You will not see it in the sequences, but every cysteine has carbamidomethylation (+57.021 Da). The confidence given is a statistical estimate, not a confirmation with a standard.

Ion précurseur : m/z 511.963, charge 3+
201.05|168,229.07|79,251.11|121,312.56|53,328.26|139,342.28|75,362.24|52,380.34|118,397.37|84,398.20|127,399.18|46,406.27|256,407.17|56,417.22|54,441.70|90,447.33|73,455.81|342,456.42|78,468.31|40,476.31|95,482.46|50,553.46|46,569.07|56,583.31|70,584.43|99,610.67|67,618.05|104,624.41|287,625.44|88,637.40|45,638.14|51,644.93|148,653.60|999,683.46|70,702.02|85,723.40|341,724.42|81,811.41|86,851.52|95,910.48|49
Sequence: DLARQVQVLLHEL
ID confidence: very strong
PTMs: none
Monoisotopic mass: 1532.8675 Da
Backbone bonds with an ion: 9 of 12
Organism: Schizosaccharomyces pombe
Observed mass: 1532.867 Da
Stretches of unproven order: D1-L2, R4-Q5
Identified fragments: 201.05: a2 | 229.07: b2 | 342.28: b6++ | 362.24: y6++ | 397.37: b7-H2O++ | 398.20: y3 | 399.18: y3 iso1 | 406.27: b7++ | 417.22: y7-H2O++ | 455.81: b8++ | 569.07: b10++ | 584.43: b5 | 618.05: y10++ | 624.41: y5 | 625.44: y5 iso1 | 637.40: b11++ | 653.60: y11++ | 683.46: b6 | 702.02: b12++ | 723.40: y6 | 724.42: y6 iso1 | 811.41: b7 | 851.52: y7 | 910.48: b8

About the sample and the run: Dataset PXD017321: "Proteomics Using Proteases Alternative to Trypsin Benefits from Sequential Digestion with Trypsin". organism=Schizosaccharomyces pombe OY26. Precursors were fragmented using CID; instrument: LTQ Orbitrap Elite. Fragment masses are of low resolution, good to about 0.5 m/z.